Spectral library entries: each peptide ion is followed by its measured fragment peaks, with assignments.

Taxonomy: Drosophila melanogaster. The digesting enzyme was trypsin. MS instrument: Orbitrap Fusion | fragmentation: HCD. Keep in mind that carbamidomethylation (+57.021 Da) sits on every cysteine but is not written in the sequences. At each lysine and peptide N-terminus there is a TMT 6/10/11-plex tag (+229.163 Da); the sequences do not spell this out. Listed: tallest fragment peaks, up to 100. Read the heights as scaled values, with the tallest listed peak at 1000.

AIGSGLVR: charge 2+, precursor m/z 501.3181
(110.071,30)
(112.087,91) [R-NH3 immonium]
(113.071,16)
(114.102,15)
(115.086,69)
(116.070,114)
(133.097,24)
(136.075,56)
(141.102,15)
(142.097,114)
(143.081,17)
(143.117,33) [internal IG-CO]
(157.108,30) [y1-H2O]
(158.092,194) [y1-NH3]
(171.112,28) [internal IG]
(173.149,21)
(175.119,908) [y1]
(176.159,37)
(184.071,24)
(185.164,49) [internal LV-CO]
(186.153,28)
(188.159,66)
(204.134,18)
(213.159,45) [internal LV]
(214.154,22)
(218.074,15)
(230.170,490) [intact tag]
(242.149,14)
(246.069,19)
(248.180,37)
(257.160,189) [y2-NH3]
(258.144,50) [internal IGS]
(270.145,14)
(270.670,51)
(273.211,174) [a1]
(274.187,46) [y2]
(284.160,16)
(287.170,63)
(297.155,19)
(299.181,24)
(301.207,319) [b1]
(315.166,94) [internal IGSG]
(315.259,16)
(341.181,16)
(343.254,21)
(370.244,23) [y3-NH3]
(376.274,17)
(386.203,22)
(386.239,41)
(386.295,53) [a2]
(387.271,15) [y3]
(396.224,19)
(400.255,48)
(410.239,16)
(414.234,45)
(414.291,137) [b2]
(427.266,30) [y4-NH3]
(428.249,22)
(439.229,17)
(444.292,31) [y4]
(454.265,16)
(471.312,74) [b3]
(473.326,15)
(480.266,31)
(486.314,22)
(492.312,48) [p-H2O 2+]
(530.348,35) [a4]
(531.325,43) [y5]
(540.333,46) [b4-H2O]
(542.328,28)
(558.344,138) [b4]
(565.355,15)
(570.328,20)
(571.319,56) [y6-NH3]
(585.356,20)
(587.371,62) [a5]
(588.345,178) [y6]
(593.350,30)
(597.354,63) [b5-H2O]
(609.333,15)
(615.365,933) [b5]
(641.397,15)
(684.406,29) [y7-NH3]
(685.426,30)
(700.454,348) [a6]
(701.429,222) [y7]
(710.439,18) [b6-H2O]
(728.449,539) [b6]
(754.454,14)
(756.411,15)
(772.465,197)
(799.521,28)
(825.494,31)
(826.476,108)
(827.526,59)
(829.490,41)
(843.503,1000)
(844.436,17)
(846.513,415)
(871.499,15)
Assignment confidence: firm

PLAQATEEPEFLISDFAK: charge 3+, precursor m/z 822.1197
(110.071,144)
(120.077,42)
(120.081,1000) [F immonium]
(136.076,177)
(153.543,52)
(159.091,74)
(199.107,177) [internal EP-CO]
(227.102,538) [internal EP]
(227.964,294)
(230.169,502) [intact tag]
(233.164,93)
(235.108,81)
(244.093,136)
(259.093,86) [internal EE]
(264.068,51)
(272.172,73)
(334.519,56)
(343.255,68)
(346.177,79)
(352.705,62)
(356.144,85) [internal EEP]
(374.170,215) [internal PEF]
(376.275,554) [y1]
(425.738,98)
(427.121,58)
(447.313,374) [y2]
(461.762,190)
(489.361,65)
(511.345,152) [b3]
(526.287,69)
(528.371,60)
(594.381,270) [y3]
(603.329,108)
(604.333,158)
(639.401,283) [b4]
(674.404,74)
(702.399,243)
(709.407,141) [y4]
(710.444,90) [b5]
(758.049,57)
(770.474,76)
(788.512,62)
(796.441,412) [y5]
(811.486,254) [b6]
(849.466,110)
(851.476,87)
(874.242,60)
(895.453,52)
(899.544,84)
(909.526,221) [y6]
(920.505,85)
(921.507,187)
(923.516,121)
(940.530,298) [b7]
(1054.550,97)
(1069.570,567) [b8]
(1071.564,58)
(1173.466,58)
(1295.665,196) [b10]
(1301.675,76)
(1373.720,53)
(1463.031,65)
(1557.065,53)
(1573.892,52)
(1589.669,53)
(2239.917,84)
Assignment confidence: firm

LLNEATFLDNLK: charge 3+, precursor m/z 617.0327
(120.081,1000) [F immonium]
(136.808,115)
(140.352,111)
(173.932,124)
(208.864,115)
(227.954,269)
(227.964,702)
(228.673,123)
(230.170,329) [intact tag]
(315.056,112)
(323.121,112)
(343.255,205) [b1]
(345.311,117)
(360.605,119)
(361.914,125)
(372.672,105)
(376.276,512) [y1]
(433.764,126)
(456.341,322) [b2]
(489.359,178) [y2]
(551.303,134)
(569.412,117)
(570.383,133) [b3]
(603.405,208) [y3]
(623.742,109)
(696.277,116)
(699.421,254) [b4]
(701.403,137) [y4-NH3]
(709.909,129)
(718.430,250) [y4]
(770.460,304) [b5]
(853.495,253) [b6-H2O]
(907.625,115)
(1095.819,118)
(1101.969,134)
(1115.202,109)
(1257.830,121)
(1439.568,140)
(1491.558,173)
(1556.988,137)
Assignment confidence: firm

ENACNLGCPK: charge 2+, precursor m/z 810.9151
(133.043,61) [C(cam) immonium]
(136.307,15)
(156.123,16)
(159.133,23)
(173.149,50)
(175.118,18)
(175.156,27)
(176.159,60)
(177.087,15)
(186.153,46)
(188.159,63)
(227.957,31)
(229.166,23)
(230.170,868) [intact tag]
(275.080,35) [internal CN]
(298.175,17)
(315.202,66)
(316.200,19)
(318.212,36)
(319.209,47)
(323.087,15)
(331.217,139) [a1]
(346.118,21) [internal NAC]
(359.212,304) [b1]
(376.240,24)
(376.275,121) [y1]
(388.165,23) [internal CNL]
(445.186,26) [internal CNLG]
(445.260,79) [a2]
(459.275,48)
(464.531,16)
(473.255,335) [b2]
(473.328,1000) [y2]
(475.232,16)
(482.642,14)
(487.270,37)
(516.297,181) [a3]
(532.256,24)
(535.746,17)
(544.292,198) [b3]
(571.364,14)
(573.242,15)
(613.313,46)
(615.350,27) [y3-H2O]
(616.334,22) [y3-NH3]
(633.358,169) [y3]
(676.328,153) [a4]
(690.380,454) [y4]
(700.360,15)
(704.322,229) [b4]
(721.351,44)
(727.356,40)
(747.366,19)
(773.272,21)
(773.343,31)
(778.879,36)
(787.913,16)
(790.370,103) [a5]
(800.351,28) [b5-H2O]
(801.339,17) [b5-NH3]
(801.907,36) [p-H2O 2+]
(802.401,216) [p-NH3 2+]
(803.465,170) [y5]
(813.445,21)
(818.365,498) [b5]
(819.356,49)
(834.354,20)
(883.453,26)
(903.453,174) [a6]
(914.422,19) [b6-NH3]
(917.510,81) [y6]
(931.449,265) [b6]
(960.473,18) [a7]
(971.441,33) [b7-NH3]
(973.435,23)
(988.471,280) [b7]
(1005.496,44)
(1040.465,26)
(1057.493,77)
(1060.514,17) [y7-NH3]
(1070.486,42)
(1077.536,150) [y7]
(1103.480,61)
(1120.505,282) [a8]
(1131.476,49) [b8-NH3]
(1148.494,279) [b8]
(1148.574,38) [y8]
(1245.589,34) [y9-NH3]
(1262.618,81) [y9]
(1263.564,36)
(1373.631,18)
(1391.658,109)
(1399.620,16)
(1401.638,20)
(1445.668,63)
(1446.673,90)
(1448.675,38)
(1462.697,268)
(1465.703,166)
(1503.259,17)
Assignment confidence: firm